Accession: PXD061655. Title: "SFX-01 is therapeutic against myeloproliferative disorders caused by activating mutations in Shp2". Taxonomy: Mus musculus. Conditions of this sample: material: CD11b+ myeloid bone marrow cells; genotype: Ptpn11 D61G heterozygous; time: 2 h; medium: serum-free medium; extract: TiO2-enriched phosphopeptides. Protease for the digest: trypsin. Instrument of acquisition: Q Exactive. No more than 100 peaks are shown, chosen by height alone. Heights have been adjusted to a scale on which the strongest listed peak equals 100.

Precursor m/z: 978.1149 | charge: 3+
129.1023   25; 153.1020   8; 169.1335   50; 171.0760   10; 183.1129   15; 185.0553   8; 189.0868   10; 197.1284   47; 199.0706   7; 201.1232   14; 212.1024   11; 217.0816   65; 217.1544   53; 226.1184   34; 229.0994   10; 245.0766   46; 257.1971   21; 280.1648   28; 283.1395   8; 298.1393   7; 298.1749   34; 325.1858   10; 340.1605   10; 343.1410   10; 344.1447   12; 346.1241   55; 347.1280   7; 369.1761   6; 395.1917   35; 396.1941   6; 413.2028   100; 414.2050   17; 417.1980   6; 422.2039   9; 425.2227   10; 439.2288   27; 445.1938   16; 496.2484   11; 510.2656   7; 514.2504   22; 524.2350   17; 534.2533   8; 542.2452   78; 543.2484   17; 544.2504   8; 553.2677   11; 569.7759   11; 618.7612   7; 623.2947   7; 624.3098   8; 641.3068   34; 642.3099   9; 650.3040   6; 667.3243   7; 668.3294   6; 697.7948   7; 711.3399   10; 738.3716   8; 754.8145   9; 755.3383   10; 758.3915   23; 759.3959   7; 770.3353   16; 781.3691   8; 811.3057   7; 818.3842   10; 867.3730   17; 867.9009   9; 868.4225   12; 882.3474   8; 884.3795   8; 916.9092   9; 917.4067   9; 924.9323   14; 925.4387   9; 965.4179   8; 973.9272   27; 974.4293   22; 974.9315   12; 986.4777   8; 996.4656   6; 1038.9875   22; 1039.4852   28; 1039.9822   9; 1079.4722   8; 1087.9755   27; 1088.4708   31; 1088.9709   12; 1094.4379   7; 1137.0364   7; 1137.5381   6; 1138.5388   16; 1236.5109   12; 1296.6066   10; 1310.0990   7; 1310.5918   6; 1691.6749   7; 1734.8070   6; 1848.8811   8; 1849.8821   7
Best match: KKPS[+79.9663]EGEEEAASAGGPQVNPMPVTDEVV (99%)
Modified residues: phosphorylation on S4 | Formula: C120H195N32O49PS | Share of listed intensity explained: 60% | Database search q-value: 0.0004 | Species: Mus musculus | Measured neutral mass: 2931.323 Da
What each peak is: 129.1023 [b2^2] | 212.1024 [internal GGP] | 217.1544 [y2] | 257.1971 [b2] | 280.1648 [internal PVT-H2O] | 283.1395 [internal GPQ] | 298.1749 [internal PVT] | 325.1858 [internal PQV] | 340.1605 [internal GGPQ] | 343.1410 [internal NPM] | 344.1447 [internal DEV] | 346.1241 [internal TDE] | 347.1280 [internal TDE iso1] | 413.2028 [internal PVTD] | 414.2050 [internal PVTD iso1] | 425.2227 [internal PMPV] | 439.2288 [internal PQVN] | 445.1938 [internal VTDE] | 534.2533 [b10-H3PO4^2] | 542.2452 [internal PVTDE] | 543.2484 [internal PVTDE iso1] | 544.2504 [internal PVTDE iso2] | 569.7759 [b11-H3PO4^2] | 618.7612 [b11^2] | 667.3243 [internal PQVNPM] | 697.7948 [b13^2] | 738.3716 [b7-H3PO4] | 754.8145 [b15^2] | 758.3915 [y7] | 759.3959 [y7 iso1] | 818.3842 [b17-H3PO4^2] | 867.3730 [b17^2] | 916.9092 [b18^2] | 917.4067 [b18^2 iso1] | 924.9323 [b19-H3PO4^2] | 925.4387 [b19-H3PO4^2 iso1] | 965.4179 [b19-NH3^2] | 973.9272 [b19^2] | 974.4293 [b19^2 iso1] | 974.9315 [b19^2 iso2] | 986.4777 [y9] | 996.4656 [b9-H3PO4] | 1038.9875 [b21-H3PO4^2] | 1039.4852 [b21-H3PO4^2 iso1] | 1039.9822 [b21-H3PO4^2 iso2] | 1087.9755 [b21^2] | 1088.4708 [b21^2 iso1] | 1088.9709 [b21^2 iso2] | 1094.4379 [b9] | 1137.0364 [b23-H3PO4^2] | 1137.5381 [b23-H3PO4^2 iso1] | 1138.5388 [b11-H3PO4] | 1236.5109 [b11] | 1296.6066 [b13-H3PO4] | 1848.8811 [b19-H3PO4] | 1849.8821 [b19-H3PO4 iso1]